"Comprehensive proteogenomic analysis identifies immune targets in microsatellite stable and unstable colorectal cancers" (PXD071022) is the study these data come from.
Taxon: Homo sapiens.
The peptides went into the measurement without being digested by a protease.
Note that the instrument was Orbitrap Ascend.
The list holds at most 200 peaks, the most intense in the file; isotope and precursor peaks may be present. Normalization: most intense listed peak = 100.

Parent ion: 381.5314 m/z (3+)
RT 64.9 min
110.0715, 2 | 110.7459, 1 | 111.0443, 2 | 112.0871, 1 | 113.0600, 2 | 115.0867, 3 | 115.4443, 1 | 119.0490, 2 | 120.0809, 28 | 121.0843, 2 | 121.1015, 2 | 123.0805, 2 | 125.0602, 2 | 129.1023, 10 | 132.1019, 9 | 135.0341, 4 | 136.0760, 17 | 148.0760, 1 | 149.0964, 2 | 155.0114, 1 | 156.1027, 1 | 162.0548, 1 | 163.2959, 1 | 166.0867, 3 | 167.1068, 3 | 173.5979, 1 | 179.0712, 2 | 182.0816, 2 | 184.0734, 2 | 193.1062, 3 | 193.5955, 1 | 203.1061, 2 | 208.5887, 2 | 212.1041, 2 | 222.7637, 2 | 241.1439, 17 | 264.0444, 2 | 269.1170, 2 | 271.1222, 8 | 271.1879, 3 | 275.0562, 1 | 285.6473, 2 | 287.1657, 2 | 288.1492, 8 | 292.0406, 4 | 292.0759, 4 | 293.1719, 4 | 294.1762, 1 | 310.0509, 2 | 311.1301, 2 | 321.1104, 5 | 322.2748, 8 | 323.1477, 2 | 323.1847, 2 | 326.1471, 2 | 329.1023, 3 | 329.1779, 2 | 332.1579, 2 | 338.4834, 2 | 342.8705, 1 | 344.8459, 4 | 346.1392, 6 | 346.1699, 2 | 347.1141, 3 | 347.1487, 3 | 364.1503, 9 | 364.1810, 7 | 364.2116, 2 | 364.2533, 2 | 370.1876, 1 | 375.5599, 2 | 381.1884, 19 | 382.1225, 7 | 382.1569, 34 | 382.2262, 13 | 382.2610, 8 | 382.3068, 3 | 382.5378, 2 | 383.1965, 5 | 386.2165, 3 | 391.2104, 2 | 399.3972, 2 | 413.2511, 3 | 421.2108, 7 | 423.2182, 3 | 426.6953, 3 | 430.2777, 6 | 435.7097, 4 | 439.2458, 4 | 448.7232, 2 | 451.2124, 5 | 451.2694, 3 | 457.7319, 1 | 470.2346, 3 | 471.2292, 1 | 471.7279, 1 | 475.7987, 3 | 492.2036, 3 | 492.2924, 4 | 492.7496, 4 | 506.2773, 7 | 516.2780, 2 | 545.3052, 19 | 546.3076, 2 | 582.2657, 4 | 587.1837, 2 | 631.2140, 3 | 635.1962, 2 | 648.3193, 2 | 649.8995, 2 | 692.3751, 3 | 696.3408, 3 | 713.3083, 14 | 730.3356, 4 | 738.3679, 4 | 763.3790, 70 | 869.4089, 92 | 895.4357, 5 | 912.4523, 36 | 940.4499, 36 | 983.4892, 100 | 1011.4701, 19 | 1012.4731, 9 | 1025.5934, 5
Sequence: MRYFDRAAL (confidence 99%)
PTMs: none; Molecular formula: C51H79N15O13S; Error: +1.9 ppm; Share of listed intensity explained: 36%; Bonds covered: 8 of 8; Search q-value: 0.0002; From protein: WD repeat-containing protein 11 (WDR11, Q9BZH6); Position in protein: 1147-1155; Organism: Homo sapiens
Peak identities:
mz,ion
132.1019,y1
430.2777,y4
545.3052,y5
692.3751,y6
506.2773,y8++
288.1492,b2
451.2124,b3
713.3083,b5
869.4089,b6
940.4499,b7
413.2511,y4-NH3
271.1222,b2-NH3
426.6953,b6-NH3++
423.2182,a3
912.4523,a7
582.2657,int(RYFD)
112.0871,imm R-NH3
120.0809,imm F
136.0760,imm Y
121.0843,imm F 13C
546.3076,y5 13C